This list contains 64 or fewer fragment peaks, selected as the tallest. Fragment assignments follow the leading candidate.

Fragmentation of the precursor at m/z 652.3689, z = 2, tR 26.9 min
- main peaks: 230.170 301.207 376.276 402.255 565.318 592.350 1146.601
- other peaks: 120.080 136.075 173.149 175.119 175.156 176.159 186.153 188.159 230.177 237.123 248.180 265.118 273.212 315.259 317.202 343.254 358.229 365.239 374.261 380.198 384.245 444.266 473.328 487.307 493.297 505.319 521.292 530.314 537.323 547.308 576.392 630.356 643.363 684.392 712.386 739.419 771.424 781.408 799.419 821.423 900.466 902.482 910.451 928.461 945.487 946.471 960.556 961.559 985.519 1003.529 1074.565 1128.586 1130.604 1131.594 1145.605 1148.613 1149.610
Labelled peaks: {"imm F": 120.080, "imm Y": 136.075, "whole tag": 230.170, "TY-CO internal": 237.123, "TY internal": 265.118, "a1": 273.212, "b1": 301.207, "a2": 374.261, "y1": 376.276, "b2-H2O": 384.245, "b2": 402.255, "y2-H2O": 487.307, "y2": 505.319, "a3": 537.323, "b3-H2O": 547.308, "b3": 565.318, "y3": 592.350, "prec-H2O²⁺": 643.363, "a4": 684.392, "b4": 712.386, "y4": 739.419, "a5": 771.424, "b5-H2O": 781.408, "b5": 799.419, "a6": 900.466, "y5": 902.482, "b6-H2O": 910.451, "b6": 928.461, "y6-H2O": 985.519, "y6": 1003.529}
Shortlist:
  (tmt)-ATYFSEK(tmt)	99%
Formula: C55[13C]8H96N10[15N]2O17
Calculated mass: 1302.7225 Da
Bond coverage: 6 of 6
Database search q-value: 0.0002
Protein: COMM domain containing 7 (Commd7, A0ABK0LV51)
Taxon: Rattus norvegicus
Measured neutral mass: 1302.723 Da

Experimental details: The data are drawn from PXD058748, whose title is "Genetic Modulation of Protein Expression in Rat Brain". Biological source: Rattus norvegicus. Enzyme: trypsin. Measured on Orbitrap Fusion (HCD).